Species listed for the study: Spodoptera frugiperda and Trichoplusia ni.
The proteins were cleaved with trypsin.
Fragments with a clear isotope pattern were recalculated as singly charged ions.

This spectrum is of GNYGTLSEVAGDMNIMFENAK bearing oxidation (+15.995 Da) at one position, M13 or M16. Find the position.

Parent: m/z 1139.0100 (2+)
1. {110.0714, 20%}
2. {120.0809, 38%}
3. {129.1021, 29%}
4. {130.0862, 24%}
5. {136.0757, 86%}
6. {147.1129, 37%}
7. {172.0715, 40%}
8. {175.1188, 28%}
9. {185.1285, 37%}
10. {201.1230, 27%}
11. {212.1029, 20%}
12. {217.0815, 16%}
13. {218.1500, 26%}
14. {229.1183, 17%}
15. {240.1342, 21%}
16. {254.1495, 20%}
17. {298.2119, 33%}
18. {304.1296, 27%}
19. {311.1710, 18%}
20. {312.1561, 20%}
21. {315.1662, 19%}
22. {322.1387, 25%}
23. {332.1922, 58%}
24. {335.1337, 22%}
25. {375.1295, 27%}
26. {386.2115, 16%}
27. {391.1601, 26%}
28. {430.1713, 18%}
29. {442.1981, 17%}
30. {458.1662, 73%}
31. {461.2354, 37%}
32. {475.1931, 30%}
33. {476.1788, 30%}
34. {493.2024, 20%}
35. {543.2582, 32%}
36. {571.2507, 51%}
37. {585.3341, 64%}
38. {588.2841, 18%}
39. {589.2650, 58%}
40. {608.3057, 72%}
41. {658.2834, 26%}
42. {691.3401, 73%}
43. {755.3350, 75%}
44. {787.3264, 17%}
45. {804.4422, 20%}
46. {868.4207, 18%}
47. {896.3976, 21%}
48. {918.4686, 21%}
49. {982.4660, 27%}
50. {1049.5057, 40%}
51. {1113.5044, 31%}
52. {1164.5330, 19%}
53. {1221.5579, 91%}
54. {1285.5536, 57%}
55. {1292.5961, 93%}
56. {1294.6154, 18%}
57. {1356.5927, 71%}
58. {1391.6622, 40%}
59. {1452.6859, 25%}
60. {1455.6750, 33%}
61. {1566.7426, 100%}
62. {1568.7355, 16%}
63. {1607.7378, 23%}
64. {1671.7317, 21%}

Putting the modification on M16 matches y6+ at 755.3350, y7+ at 868.4207 and y8+ at 982.4660; putting it on M13 does not. Answer: M16 (GNYGTLSEVAGDMNIM[Oxidation]FENAK).

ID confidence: 99%
Fragment assignments: immonium F = 120.0809, y1-H2O+ = 129.1021, y1-NH3+ = 130.0862, immonium Y = 136.0757, y1+ = 147.1129, b2+ = 172.0715, y2-NH3+ = 201.1230, int(SE) = 217.0815, y2+ = 218.1500, int(EV) = 229.1183, int(YGT-H2O) = 304.1296, y3-NH3+ = 315.1662, int(YGT) = 322.1387, y3+ = 332.1922, b3+ = 335.1337, b4-NH3+ = 375.1295, int(FEN) = 391.1601, y4+ = 461.2354, b5-H2O+ = 475.1931, b5-NH3+ = 476.1788, b5+ = 493.2024, b6-NH3+ = 589.2650, y5+ = 608.3057, y6-CH4SO+ = 691.3401, y6+ = 755.3350, y7+ = 868.4207, y8-CH4SO+ = 918.4686, y8+ = 982.4660, y9-CH4SO+ = 1049.5057, y9+ = 1113.5044, y10-CH4SO+ = 1164.5330, y11-CH4SO+ = 1221.5579, y11+ = 1285.5536, y12-CH4SO+ = 1292.5961, y12+ = 1356.5927, y13-CH4SO+ = 1391.6622, y15-CH4SO+ = 1607.7378, y15+ = 1671.7317